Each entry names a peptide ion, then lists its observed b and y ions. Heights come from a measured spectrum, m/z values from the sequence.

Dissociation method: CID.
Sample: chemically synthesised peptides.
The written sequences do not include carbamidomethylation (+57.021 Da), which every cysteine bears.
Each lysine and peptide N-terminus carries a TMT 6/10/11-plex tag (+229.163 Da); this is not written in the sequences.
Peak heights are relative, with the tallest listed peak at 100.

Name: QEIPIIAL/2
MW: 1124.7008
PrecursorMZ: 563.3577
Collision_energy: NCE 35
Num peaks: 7
203.139 29 y2
316.223 29 y3
526.360 64 y5
600.355 79 b3
810.492 86 b5
923.576 100 b6
994.613 14 b7

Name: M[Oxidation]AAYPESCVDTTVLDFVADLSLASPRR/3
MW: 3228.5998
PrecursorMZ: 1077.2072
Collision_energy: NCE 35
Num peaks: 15
450.275 100 y8²⁺
519.280 11 b3
666.375 89 y12²⁺
682.343 33 b4
899.542 22 y8
931.013 89 y17²⁺
1038.060 11 y19²⁺
1161.592 33 y21²⁺
1274.639 78 y23²⁺
1331.743 11 y12
1356.171 33 y24²⁺
1369.597 22 b10
1391.689 22 y25²⁺
1427.208 11 y26²⁺
1898.871 22 b15

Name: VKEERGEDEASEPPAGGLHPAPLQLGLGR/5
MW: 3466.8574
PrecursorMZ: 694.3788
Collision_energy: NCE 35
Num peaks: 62
367.566 2 b5³⁺
402.246 5 y4
408.273 5 b3²⁺
427.266 13 y8²⁺
429.587 3 b7³⁺
443.598 1 y13³⁺
462.785 2 y9²⁺
467.929 52 b8³⁺
472.794 4 b4²⁺
511.311 24 y10²⁺
515.330 6 y5
518.635 3 y16³⁺
534.623 9 b10³⁺
550.845 47 b5²⁺
563.633 7 b11³⁺
579.841 9 y11²⁺
606.648 87 b12³⁺
623.011 3 y19³⁺
638.998 60 b13³⁺
643.389 7 y6
646.690 2 y20³⁺
664.893 4 y13²⁺
671.349 6 b14³⁺
686.497 2 b2
701.391 12 b8²⁺
714.036 8 b16³⁺
728.047 1 y22³⁺
728.923 6 y15²⁺
733.043 51 b17³⁺
756.473 3 y7
765.912 5 b9²⁺
770.737 31 b18³⁺
771.061 9 y23³⁺
777.449 38 y16²⁺
790.068 1 y24³⁺
801.430 7 b10²⁺
815.539 2 b3
816.424 16 b19³⁺
825.976 65 y17²⁺
842.102 4 y25³⁺
844.946 12 b11²⁺
848.775 1 b20³⁺
853.525 39 y8
872.454 3 b21³⁺
885.116 7 y26³⁺
890.497 2 y18²⁺
909.468 100 b12²⁺
924.562 6 y9
934.013 6 y19²⁺
942.499 5 b23³⁺
944.582 1 b4
957.994 2 b13²⁺
969.531 4 y20²⁺
985.185 9 b24³⁺
1021.615 70 y10
1022.880 32 b25³⁺
1034.053 17 y21²⁺
1042.039 6 b15²⁺
1091.566 1 y22²⁺
1099.061 30 b17²⁺
1156.088 10 y23²⁺
1158.674 2 y11

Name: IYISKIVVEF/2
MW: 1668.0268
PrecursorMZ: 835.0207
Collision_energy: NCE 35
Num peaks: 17
343.254 12 b1
506.318 10 b2
532.349 22 b5²⁺
588.891 55 b6²⁺
619.402 7 b3
638.426 72 b7²⁺
687.960 63 b8²⁺
706.434 3 b4
752.481 100 b9²⁺
963.608 3 y6
1050.640 11 y7
1063.692 3 b5
1163.724 6 y8
1176.776 3 b6
1275.844 3 b7
1326.787 14 y9
1374.912 1 b8